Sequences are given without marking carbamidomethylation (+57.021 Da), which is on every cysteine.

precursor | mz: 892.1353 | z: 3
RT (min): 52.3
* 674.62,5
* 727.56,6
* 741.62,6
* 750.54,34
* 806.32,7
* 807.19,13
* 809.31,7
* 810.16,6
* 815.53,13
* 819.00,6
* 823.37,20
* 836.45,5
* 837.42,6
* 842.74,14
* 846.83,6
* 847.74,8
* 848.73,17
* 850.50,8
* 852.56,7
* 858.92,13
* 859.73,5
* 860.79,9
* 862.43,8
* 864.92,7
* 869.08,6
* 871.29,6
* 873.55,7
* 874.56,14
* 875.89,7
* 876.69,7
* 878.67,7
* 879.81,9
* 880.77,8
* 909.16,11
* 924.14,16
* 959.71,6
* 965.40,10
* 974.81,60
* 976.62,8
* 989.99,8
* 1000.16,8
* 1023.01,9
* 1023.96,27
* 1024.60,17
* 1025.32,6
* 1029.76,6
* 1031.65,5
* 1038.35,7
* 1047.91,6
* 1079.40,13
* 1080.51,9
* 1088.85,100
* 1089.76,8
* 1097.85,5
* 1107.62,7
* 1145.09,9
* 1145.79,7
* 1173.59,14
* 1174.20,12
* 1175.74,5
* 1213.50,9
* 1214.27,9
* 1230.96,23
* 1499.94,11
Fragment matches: 807.19 y15++ | 974.81 y18++ +TAY | 1023.96 y19++ +V | 1088.85 y20++ +E | 1145.09 y21++ +I | 1230.96 y23++ +NG | 727.56 b7 | 819.00 b16++ | 879.81 y16-H2O++ | 750.54 y14++ or b15++ | 848.73 b24+++ or y24-H2O+++ | 1173.59 b22++ or y22++ | 1499.94 y14 or b15
Likeliest peptide: LTNGIEVTAYIPGIGHNLQEHSVVL
Probability: 90%
Modified residues: none; Formula: C120H192N32O37; Calculated mass: 2673.4126 Da; Matched intensity: 43%; Backbone bonds with an ion: 7 of 24; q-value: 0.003; Protein match: Small ribosomal subunit protein uS12 (rpsL, P21472); Precursor neutral mass: 2673.384 Da

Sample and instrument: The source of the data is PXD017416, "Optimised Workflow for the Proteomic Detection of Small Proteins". Species sampled: Bacillus subtilis subsp. subtilis str. 168. Sample conditions: strain: 168 trp+; material: cells (intracellular proteins); extract: Arg-C digest; method: LTQ Orbitrap Elite, CID. The fragmentation method was CID. Expect fragment mass errors of up to 0.5 m/z.